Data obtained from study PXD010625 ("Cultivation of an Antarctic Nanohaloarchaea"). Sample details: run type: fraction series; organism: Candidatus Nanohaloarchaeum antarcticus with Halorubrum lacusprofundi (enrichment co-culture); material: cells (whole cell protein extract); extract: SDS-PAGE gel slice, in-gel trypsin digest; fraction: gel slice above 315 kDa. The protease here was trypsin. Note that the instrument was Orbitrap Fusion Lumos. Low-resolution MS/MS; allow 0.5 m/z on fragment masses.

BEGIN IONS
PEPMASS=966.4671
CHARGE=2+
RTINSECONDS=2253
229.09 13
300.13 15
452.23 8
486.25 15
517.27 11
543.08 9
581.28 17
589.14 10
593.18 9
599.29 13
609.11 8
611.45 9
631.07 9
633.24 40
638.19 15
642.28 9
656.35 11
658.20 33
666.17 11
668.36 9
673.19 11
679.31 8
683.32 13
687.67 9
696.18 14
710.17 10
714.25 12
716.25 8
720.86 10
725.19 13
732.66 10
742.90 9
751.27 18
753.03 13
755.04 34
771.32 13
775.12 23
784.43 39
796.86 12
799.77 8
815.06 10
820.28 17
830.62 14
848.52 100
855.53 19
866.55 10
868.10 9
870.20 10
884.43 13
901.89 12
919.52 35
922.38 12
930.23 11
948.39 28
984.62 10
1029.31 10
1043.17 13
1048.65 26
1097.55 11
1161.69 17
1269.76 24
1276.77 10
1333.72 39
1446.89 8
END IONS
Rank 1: DLAADLGDLEAPGLEM[Oxidation]GTK
Est. probability: 0.99
Lower-ranked matches: none
Mass error: +0.1 ppm
Explained intensity: 37%
Bond coverage: 11 of 18
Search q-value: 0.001
Observed mass: 1930.920 Da
Order not fixed by the main ion series: D1-L2, A4-D5, G13-E15, M16-K19
Annotated peaks: b2 at 229.09; b3 at 300.13; y4 at 452.23; b5 at 486.25; y5 or b6-H2O at 581.28; b6 at 599.29; b7 at 656.35; y7 at 751.27; b8 at 771.32; y8 at 848.52; b9-H2O at 866.55; b9 at 884.43; y9 at 919.52; y10 at 1048.65; y11 at 1161.69; y12 at 1276.77; y13 at 1333.72; y14 at 1446.89